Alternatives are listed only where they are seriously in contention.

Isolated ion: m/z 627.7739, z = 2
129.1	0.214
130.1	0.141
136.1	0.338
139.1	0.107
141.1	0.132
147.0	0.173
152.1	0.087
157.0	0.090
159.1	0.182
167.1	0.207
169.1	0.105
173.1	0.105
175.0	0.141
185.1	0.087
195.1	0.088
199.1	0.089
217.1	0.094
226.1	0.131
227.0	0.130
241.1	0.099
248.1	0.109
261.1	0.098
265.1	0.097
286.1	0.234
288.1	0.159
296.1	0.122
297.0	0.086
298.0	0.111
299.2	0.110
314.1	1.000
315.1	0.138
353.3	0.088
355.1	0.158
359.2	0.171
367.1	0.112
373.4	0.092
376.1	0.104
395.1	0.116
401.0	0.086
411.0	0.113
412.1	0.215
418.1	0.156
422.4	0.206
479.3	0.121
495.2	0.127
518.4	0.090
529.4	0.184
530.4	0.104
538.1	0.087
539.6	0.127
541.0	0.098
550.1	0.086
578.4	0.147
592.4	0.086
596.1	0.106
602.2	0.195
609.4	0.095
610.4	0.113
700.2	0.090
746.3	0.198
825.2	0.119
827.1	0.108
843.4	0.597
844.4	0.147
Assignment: S(ph)PFPGSPEQTK
Confidence: 99%
Molecular formula: C52H80N13O21P
Mass error: +0.2 ppm
Species: Mus musculus
Order not shown by the fragments: S1-P2, G5-S6, P7-E8
Annotated peaks:
147.0: y1
167.1: b2-98
248.1: y2
265.1: b2
314.1: b3-98
376.1: y3
412.1: b3
602.2: y5
746.3: y7
843.4: y8
844.4: y8 isotope

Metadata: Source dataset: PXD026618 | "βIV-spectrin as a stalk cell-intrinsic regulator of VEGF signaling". Sample species: Mus musculus. Sample conditions: material: endothelial cells; extract: phosphopeptide enrichment, TiO2. What were the spectra measured on? Orbitrap Fusion Lumos. Fragment masses are of low resolution, good to about 0.5 m/z.